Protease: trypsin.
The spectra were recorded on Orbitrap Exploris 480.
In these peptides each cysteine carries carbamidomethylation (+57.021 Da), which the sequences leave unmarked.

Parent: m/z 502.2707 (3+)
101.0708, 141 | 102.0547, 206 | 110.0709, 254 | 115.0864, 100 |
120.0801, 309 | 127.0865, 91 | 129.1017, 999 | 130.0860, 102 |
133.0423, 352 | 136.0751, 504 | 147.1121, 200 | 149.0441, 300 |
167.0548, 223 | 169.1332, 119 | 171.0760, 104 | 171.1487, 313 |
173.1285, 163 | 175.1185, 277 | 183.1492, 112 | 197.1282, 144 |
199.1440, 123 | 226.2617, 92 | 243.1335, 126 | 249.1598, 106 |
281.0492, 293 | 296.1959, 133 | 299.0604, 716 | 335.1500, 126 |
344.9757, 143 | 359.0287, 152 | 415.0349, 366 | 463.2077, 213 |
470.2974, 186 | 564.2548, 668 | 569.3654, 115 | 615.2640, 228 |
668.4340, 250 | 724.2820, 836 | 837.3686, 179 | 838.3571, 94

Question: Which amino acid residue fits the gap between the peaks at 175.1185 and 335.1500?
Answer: The spacing comes out at 160.0315. That corresponds to cysteine (C) with carbamidomethylation, residue mass 160.0306.

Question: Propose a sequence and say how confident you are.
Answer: VVKLEVLCTQCR (high)

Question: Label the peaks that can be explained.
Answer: Imm-Q at 101.0708; Imm-E at 102.0547; Imm-C(cam) at 133.0423; a2 at 171.1487; y1 at 175.1185; b2 at 199.1440; y2 at 335.1500; y3 at 463.2077; int VKLE at 470.2974; y4 at 564.2548; b5 at 569.3654; b6 at 668.4340; y5 at 724.2820; y6 at 837.3686

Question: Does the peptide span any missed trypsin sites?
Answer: It contains 1, located after K3.

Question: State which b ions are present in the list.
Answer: b2, b5 and b6.